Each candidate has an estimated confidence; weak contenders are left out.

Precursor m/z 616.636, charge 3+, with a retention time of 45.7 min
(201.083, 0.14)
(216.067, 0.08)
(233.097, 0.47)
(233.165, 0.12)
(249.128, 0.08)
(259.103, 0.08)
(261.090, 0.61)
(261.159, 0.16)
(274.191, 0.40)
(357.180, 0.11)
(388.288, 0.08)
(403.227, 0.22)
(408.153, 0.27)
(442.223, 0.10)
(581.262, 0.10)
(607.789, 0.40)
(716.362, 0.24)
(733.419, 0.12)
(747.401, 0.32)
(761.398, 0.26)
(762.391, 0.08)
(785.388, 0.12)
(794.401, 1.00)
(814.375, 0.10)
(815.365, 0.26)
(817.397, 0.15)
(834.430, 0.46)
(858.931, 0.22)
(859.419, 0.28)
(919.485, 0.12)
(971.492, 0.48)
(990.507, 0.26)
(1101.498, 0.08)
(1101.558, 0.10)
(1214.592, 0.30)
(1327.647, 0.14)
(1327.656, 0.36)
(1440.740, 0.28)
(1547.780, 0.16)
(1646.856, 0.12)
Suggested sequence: MEFLLNEHSTKDEVR [0.99]
PTMs: none
Elemental formula: C79H126N22O27S
Theoretical neutral mass: 1846.8883 Da
Share of listed intensity explained: 67%
Cleavages seen: 10 of 14
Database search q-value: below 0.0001
Residues whose order the peaks leave open: N6-E7, T10-D12, V14-R15
Assignments:
m/z 233.097: a2
m/z 233.165: int(FL-CO)
m/z 261.090: b2
m/z 261.159: int(FL)
m/z 274.191: y2
m/z 403.227: y3
m/z 408.153: b3
m/z 607.789: y10^2
m/z 747.401: y6
m/z 794.401: y13^2
m/z 817.397: y7-NH3
m/z 834.430: y7
m/z 858.931: y14^2
m/z 971.492: y8
m/z 1101.498: b9
m/z 1214.592: y10
m/z 1327.656: y11
m/z 1440.740: y12

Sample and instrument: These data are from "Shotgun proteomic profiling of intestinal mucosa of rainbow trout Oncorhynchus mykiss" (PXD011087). Taxon: Oncorhynchus mykiss. Sample details: material: posterior intestinal mucosa; treatment: Yersinia ruckeri biotype 1 (CSF007-82) bath exposure; time: 3 days post exposure; extract: FASP tryptic digest. Proteins were proteolysed with trypsin. Instrument used: TripleTOF 5600.